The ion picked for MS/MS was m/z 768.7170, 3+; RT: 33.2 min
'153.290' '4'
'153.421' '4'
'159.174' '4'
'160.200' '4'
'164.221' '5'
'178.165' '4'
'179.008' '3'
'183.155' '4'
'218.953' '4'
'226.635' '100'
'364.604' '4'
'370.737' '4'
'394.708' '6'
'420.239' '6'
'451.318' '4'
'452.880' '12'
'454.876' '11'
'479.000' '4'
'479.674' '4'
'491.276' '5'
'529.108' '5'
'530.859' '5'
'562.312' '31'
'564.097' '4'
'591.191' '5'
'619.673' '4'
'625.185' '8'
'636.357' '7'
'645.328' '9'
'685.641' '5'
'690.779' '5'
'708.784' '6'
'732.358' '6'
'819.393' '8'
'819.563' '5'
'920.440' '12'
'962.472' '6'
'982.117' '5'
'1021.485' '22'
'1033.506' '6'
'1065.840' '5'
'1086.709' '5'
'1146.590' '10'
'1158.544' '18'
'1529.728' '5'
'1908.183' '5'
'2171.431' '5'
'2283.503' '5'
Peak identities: y6 (645.328), y7 +S (732.358), y8 +S (819.393), y9 +T (920.440), y10 +T (1021.485), y11 +H (1158.544), b1 +[+304.2071]-D (420.239), b2 +A (491.276), b3 +A (562.312), b7 (962.472), b8 +A (1033.506), b9 +L (1146.590)
ID: [+304.2071]-DAAPESSALHTTSSPTSQGR (very strong)
Chemical formula: C88[13C]7H155N27[15N]2O37; Monoisotopic mass: 2303.1314 Da; Error: -1.0 ppm; Bonds covered: 11 of 19; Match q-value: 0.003; Taxon: Mus musculus; Neutral mass: 2303.129 Da

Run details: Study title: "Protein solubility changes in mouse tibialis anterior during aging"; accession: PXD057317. Sample from Mus musculus. Sample conditions: material: tibialis anterior muscle; fraction: 30. Enzyme: trypsin. Peptides were fragmented with HCD and the spectra were recorded on Orbitrap Exploris 480.